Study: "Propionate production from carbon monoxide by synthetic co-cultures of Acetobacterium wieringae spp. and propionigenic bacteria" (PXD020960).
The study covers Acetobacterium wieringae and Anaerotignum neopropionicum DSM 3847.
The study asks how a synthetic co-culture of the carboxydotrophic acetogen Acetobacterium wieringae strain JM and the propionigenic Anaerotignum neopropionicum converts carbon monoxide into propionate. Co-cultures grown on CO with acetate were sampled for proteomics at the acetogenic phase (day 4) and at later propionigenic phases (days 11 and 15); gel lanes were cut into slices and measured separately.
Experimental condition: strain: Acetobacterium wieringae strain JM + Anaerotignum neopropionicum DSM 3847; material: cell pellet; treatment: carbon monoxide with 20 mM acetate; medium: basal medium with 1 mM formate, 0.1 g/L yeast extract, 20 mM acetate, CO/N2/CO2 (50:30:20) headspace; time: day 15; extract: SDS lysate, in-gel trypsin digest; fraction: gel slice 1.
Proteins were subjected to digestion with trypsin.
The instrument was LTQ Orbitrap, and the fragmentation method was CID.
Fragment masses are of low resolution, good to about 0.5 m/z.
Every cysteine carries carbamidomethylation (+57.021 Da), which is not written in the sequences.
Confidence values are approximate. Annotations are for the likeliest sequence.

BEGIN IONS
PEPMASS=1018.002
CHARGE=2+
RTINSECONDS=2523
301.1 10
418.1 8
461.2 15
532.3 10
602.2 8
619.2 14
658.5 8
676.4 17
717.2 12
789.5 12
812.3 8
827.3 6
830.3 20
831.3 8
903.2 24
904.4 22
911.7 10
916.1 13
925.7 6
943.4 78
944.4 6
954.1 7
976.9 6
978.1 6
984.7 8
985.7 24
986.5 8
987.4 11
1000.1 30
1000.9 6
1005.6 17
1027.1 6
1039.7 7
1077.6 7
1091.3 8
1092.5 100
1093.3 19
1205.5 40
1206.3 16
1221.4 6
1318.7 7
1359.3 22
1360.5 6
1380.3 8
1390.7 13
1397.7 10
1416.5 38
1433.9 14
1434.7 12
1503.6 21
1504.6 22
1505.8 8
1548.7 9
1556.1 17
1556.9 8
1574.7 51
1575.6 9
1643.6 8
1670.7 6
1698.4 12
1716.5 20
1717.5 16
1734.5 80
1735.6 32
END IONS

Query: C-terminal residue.
Residue: lysine (K).

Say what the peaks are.
301.1,y(3)
418.1,b(4)
461.2,y(4)
532.3,y(5)
619.2,y(6)
676.4,y(7)
717.2,b(7)
789.5,y(8)
812.3,b(8)-H2O
830.3,b(8)
831.3,b(8) isotope
943.4,b(9)
987.4,y(10)-H2O
1005.6,y(10)
1092.5,y(11)
1093.3,y(11) isotope
1205.5,y(12)
1206.3,y(12) isotope
1318.7,y(13)
1416.5,b(14)
1503.6,b(15)
1504.6,y(15)
1574.7,b(16)
1575.6,b(16) isotope
1670.7,y(17)-H2O
1734.5,b(17)
1735.6,b(17) isotope

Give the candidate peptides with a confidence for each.
M(ox)AQAIADILSTDLGSACPGK (confidence 99%)

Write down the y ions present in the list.
y3, y4, y5, y6, y7, y8, y10, y11, y12, y13 and y15.

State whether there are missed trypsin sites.
No missed sites.

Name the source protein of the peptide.
FAD-dependent oxidoreductase (LNN31_11330, A0ABY6HCT5, Acetobacterium wieringae), residues 1087 to 1106 (shared; other genes: 2).

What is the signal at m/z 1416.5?
That peak, m/z 1416.5, is b(14): the first 14 residues (MAQAIADILSTDLG), charge 1+.